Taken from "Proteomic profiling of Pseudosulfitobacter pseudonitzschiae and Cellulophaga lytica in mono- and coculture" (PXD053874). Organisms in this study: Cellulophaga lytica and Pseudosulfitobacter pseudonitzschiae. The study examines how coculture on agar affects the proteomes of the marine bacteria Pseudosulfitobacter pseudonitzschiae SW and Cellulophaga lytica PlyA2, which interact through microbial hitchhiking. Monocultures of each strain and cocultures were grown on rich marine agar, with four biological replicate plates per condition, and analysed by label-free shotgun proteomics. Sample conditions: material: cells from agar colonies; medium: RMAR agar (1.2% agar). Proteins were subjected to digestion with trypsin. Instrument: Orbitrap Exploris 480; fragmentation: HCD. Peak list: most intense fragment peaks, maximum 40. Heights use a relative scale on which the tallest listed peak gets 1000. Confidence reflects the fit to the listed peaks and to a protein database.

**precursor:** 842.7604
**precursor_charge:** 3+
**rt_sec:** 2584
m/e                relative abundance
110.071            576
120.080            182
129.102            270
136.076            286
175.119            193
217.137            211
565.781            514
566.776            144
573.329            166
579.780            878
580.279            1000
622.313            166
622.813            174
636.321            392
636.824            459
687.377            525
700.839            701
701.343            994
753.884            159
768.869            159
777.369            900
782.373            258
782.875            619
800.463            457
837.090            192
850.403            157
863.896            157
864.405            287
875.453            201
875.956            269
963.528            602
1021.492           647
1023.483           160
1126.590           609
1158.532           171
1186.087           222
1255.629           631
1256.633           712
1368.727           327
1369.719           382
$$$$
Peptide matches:
- GVYWRDPFHLEYYINGELVR - secure
Explained intensity: 83%; Bond coverage: 10 of 19; Species: Cellulophaga lytica; Precursor neutral mass: 2525.259 Da; Specificity: one end was not made by the enzyme; Order not shown by the fragments: G1-D6, P7-F8, G16-V19
Marked peaks: {"110.071": "immonium H", "120.080": "immonium F", "129.102": "a2+", "136.076": "immonium Y", "175.119": "y1+", "573.329": "y5+", "579.780": "b9++", "580.279": "b9++ isotope", "636.321": "b10++", "636.824": "b10++ isotope", "687.377": "y6+", "700.839": "b11++", "701.343": "b11++ isotope", "777.369": "b6+", "782.373": "b12++", "800.463": "y7+", "837.090": "prec-NH3+++", "863.896": "b13++", "864.405": "b13++ isotope", "875.453": "y14++", "875.956": "y14++ isotope", "963.528": "y8+", "1021.492": "b8+", "1126.590": "y9+", "1158.532": "b9+", "1255.629": "y10+", "1256.633": "y10+ isotope", "1368.727": "y11+", "1369.719": "y11+ isotope"}